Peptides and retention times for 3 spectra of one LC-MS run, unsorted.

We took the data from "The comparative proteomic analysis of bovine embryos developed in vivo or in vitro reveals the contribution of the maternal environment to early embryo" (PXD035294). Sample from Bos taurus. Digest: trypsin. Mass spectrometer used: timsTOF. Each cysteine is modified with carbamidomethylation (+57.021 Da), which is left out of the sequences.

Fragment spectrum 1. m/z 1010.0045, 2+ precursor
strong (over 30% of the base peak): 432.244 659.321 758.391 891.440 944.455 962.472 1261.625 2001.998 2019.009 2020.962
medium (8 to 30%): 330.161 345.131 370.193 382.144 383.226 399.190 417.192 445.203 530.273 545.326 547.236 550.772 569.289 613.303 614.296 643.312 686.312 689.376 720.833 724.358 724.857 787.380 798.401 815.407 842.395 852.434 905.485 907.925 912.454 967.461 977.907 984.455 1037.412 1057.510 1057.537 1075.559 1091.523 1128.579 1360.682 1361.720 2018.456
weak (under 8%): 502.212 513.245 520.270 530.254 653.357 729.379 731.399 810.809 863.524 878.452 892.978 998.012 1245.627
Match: SSLELEVGEIASDGSLPTSK [99%]
Labelled peaks: [(330.161, "internal SLE"), (399.190, "b4-H2O"), (417.192, "b4"), (432.244, "y4"), (530.273, "b5"), (545.326, "y5"), (659.321, "b6"), (689.376, "y7"), (758.391, "b7"), (787.380, "y8-NH3"), (815.407, "b8"), (891.440, "y9"), (944.455, "b9"), (962.472, "y10"), (1057.537, "b10"), (1075.559, "y11"), (1128.579, "b11"), (1261.625, "y13"), (1360.682, "y14"), (2019.009, "p")]
Recorded at 74.2 min

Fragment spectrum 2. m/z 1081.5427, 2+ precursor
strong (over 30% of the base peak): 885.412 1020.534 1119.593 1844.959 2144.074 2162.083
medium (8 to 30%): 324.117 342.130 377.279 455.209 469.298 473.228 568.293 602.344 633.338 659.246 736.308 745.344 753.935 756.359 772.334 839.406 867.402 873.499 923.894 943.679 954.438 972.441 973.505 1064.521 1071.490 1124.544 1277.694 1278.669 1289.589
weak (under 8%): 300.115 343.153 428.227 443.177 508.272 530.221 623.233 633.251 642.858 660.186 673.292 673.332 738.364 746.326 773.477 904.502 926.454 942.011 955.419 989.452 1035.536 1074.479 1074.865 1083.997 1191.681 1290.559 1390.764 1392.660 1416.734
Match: DTTPDELLSAVM[Oxidation]TAVLQDVK [99%]
Labelled peaks: [(300.115, "b3-H2O"), (324.117, "internal PDE-H2O"), (342.130, "internal PDE"), (443.177, "internal TPDE"), (455.209, "internal PDEL"), (568.293, "internal PDELL"), (602.344, "y5"), (659.246, "b6"), (772.334, "b7"), (867.402, "b8-H2O"), (873.499, "y8"), (885.412, "b8"), (954.438, "b9-H2O"), (972.441, "b9"), (973.505, "y18++"), (1020.534, "y9"), (1119.593, "y10"), (1124.544, "b11-H2O"), (1277.694, "y12"), (1289.589, "b12"), (1390.764, "y13"), (1844.959, "y17"), (2162.083, "p")]
Recorded at 99.1 min

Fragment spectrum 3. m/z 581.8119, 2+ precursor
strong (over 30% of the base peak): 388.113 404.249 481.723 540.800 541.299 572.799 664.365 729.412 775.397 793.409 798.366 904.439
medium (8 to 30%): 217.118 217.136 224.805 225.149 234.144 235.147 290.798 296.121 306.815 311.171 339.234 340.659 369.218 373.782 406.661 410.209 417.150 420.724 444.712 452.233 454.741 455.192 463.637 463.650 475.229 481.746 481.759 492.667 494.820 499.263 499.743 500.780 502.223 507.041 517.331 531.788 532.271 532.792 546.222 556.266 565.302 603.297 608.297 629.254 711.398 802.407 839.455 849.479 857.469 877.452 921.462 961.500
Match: QLQEM[Oxidation]LGLSK [99%]
Labelled peaks: [(217.118, "y2-NH3"), (234.144, "y2"), (404.249, "y4"), (452.233, "y8-H2O++"), (517.331, "y5"), (572.799, "p-H2O++"), (629.254, "b5-NH3"), (664.365, "y6"), (729.412, "y7-CH4SO"), (775.397, "y7-H2O"), (793.409, "y7"), (857.469, "y8-CH4SO"), (904.439, "y8-NH3"), (921.462, "y8")]
Recorded at 34.2 min